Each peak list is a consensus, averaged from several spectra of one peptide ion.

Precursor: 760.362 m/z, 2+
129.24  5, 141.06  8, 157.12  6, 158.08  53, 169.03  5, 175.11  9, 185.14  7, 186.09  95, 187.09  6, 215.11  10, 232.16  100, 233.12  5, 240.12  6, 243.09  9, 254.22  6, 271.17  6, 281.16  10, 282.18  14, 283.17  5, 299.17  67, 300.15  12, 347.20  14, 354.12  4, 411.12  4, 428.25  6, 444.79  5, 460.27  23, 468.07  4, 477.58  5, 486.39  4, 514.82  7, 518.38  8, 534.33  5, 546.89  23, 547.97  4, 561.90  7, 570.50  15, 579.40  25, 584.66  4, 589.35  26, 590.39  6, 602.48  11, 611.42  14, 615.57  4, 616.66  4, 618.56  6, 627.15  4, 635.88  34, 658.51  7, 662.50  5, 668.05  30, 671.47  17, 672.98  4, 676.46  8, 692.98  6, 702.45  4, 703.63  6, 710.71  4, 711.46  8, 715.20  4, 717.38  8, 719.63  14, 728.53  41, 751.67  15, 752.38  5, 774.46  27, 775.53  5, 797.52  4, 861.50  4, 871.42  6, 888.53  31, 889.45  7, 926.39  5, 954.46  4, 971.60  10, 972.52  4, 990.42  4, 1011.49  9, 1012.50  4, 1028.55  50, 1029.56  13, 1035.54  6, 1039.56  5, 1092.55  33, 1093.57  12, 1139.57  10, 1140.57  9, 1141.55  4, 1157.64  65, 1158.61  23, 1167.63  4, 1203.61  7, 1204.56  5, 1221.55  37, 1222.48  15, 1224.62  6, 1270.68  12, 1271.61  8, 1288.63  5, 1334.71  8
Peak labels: {"y1": 175.11, "y2": 232.16, "y3": 347.20, "y4": 460.27, "y5": 589.35, "y6": 717.38, "y7": 774.46, "y8": 888.53, "y8(2+)": 444.79, "y9": 1035.54, "y9(2+)": 518.38, "y10": 1092.55, "y10(2+)": 546.89, "y11": 1221.55, "y11(2+)": 611.42, "y12": 1334.71, "y12(2+)": 668.05, "b2": 186.09, "b3": 299.17, "b4": 428.25, "b12": 1288.63, "y1-H2O": 157.12, "y2-NH3": 215.11, "y8-NH3": 871.42, "y11-H2O": 1203.61, "y11-H2O(2+)": 602.48, "b2-NH3": 169.03, "b3-H2O": 281.16, "b3-NH3": 282.18, "b4-NH3": 411.12, "b12-H2O": 1270.68, "a2": 158.08, "a3": 271.17, "p-H2O(2+)": 751.67, "y5+i": 590.39, "y7+i": 775.53, "y8+i": 889.45, "y10+i": 1093.57, "y11+i": 1222.48}
Candidate: NAIEGM(ox)NGKELDGR (secure, 99%)
PTMs: oxidation on M6
Molecular formula: C60H102N20O24S
Intensity explained: 57%
Bond coverage: 12 of 13
Protein: Photosystem I reaction center subunit N, chloroplastic (PSAN, O65107)
Residues: 4-17

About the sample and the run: The sample derives from Zea mays. Fragmented using HCD. Low-resolution MS/MS; allow 0.5 m/z on fragment masses.